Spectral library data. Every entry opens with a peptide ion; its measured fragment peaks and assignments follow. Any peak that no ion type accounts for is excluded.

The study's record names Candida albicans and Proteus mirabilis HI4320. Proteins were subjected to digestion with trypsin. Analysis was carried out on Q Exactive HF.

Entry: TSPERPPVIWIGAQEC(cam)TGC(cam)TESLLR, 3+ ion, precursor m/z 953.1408
mz:159.092 int:100 <imm W>
mz:977.543 int:64 <b9>
mz:935.464 int:46 <y8>
mz:1196.540 int:40 <y10>
mz:488.320 int:37 <y4>
mz:175.119 int:36 <y1>
mz:1325.587 int:34 <y11>
mz:1163.611 int:27 <b10>
mz:1036.506 int:26 <y9>
mz:1581.703 int:25 <y14>
mz:272.175 int:22 <int(IW-CO)>
mz:571.282 int:22 <b5>
mz:949.550 int:21 <a9>
mz:864.458 int:20 <b8>
mz:718.404 int:19 <y6>
mz:878.438 int:18 <y7>
mz:1453.629 int:16 <y12>
mz:1276.692 int:15 <b11>
mz:161.092 int:14 <a2>
mz:171.113 int:14 <int(IG)>
mz:189.087 int:13 <b2>
mz:300.170 int:13 <int(IW)>
mz:288.202 int:13 <y2>
mz:129.066 int:12 <int(GA)>
mz:617.360 int:12 <y5>
mz:383.203 int:11 <b7++>
mz:201.124 int:9 <int(SL)>
Confidence: confident

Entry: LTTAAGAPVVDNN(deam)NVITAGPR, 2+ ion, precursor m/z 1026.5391
mz:1466.750 int:100 <y14>
mz:827.471 int:78 <y8>
mz:197.128 int:46 <b2-H2O>
mz:1056.544 int:30 <y10>
mz:1171.561 int:26 <y11>
mz:501.276 int:26 <y5>
mz:298.176 int:23 <b3-H2O>
mz:1270.619 int:21 <y12>
mz:1594.804 int:17 <y16>
mz:568.308 int:17 <b7-H2O>
mz:942.495 int:16 <y9>
mz:614.361 int:15 <y6>
mz:329.191 int:15 <y3>
mz:400.228 int:13 <y4>
mz:215.137 int:12 <b2>
mz:369.213 int:12 <b4-H2O>
mz:200.103 int:12 <int(AAG)>
mz:325.187 int:11 <int(GAPV)>
mz:187.143 int:11 <a2>
mz:175.118 int:10 <y1>
mz:497.266 int:10 <b6-H2O>
Confidence: probable